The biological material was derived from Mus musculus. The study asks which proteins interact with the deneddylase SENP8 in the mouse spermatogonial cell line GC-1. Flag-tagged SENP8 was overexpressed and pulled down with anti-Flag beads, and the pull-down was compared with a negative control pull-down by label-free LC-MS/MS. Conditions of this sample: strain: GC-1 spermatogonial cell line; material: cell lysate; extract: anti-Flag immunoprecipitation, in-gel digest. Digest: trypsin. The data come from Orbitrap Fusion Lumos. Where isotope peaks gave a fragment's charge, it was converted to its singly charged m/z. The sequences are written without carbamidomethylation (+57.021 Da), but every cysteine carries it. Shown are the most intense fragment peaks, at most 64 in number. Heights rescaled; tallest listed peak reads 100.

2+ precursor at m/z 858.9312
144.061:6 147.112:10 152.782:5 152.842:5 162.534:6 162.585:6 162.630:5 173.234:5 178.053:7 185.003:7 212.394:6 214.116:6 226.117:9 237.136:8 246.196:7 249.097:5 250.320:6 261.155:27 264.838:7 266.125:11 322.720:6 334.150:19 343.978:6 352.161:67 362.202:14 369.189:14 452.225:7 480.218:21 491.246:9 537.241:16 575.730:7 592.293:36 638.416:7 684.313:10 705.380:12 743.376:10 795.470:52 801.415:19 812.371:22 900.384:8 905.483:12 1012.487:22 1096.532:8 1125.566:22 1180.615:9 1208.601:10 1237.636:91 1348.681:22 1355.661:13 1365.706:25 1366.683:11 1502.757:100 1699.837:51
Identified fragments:
m/z 147.11: y1
m/z 237.14: internal-VH
m/z 261.16: y2
m/z 266.13: internal-HQ
m/z 334.15: b3-H2O
m/z 352.16: b3
m/z 362.20: y3
m/z 452.23: a4
m/z 480.22: b4
m/z 491.25: y4
m/z 537.24: b5
m/z 592.29: y5
m/z 684.31: b6
m/z 705.38: y6
m/z 743.38: y13-NH3²⁺
m/z 801.42: y14²⁺
m/z 812.37: b7
m/z 905.48: y8
m/z 1012.49: b9
m/z 1125.57: b10
m/z 1180.62: y10
m/z 1208.60: b11-H2O
m/z 1237.64: y11
m/z 1348.68: y12-NH3
m/z 1355.66: b12
m/z 1365.71: y12
m/z 1502.76: y13
Candidate peptides:
- DVHQGFQSLLTETNK, 99%
Formula: C74H117N21O26
Calculated monoisotopic mass: 1715.8479 Da
Precursor mass error: -0.0 ppm
Share of listed intensity explained: 71%
Protein match: NK13 (Serpinb6b, O08804)
Residues: 69-83
Taxon: Mus musculus
Neutral mass: 1715.848 Da
Order not shown by the fragments: S8-L9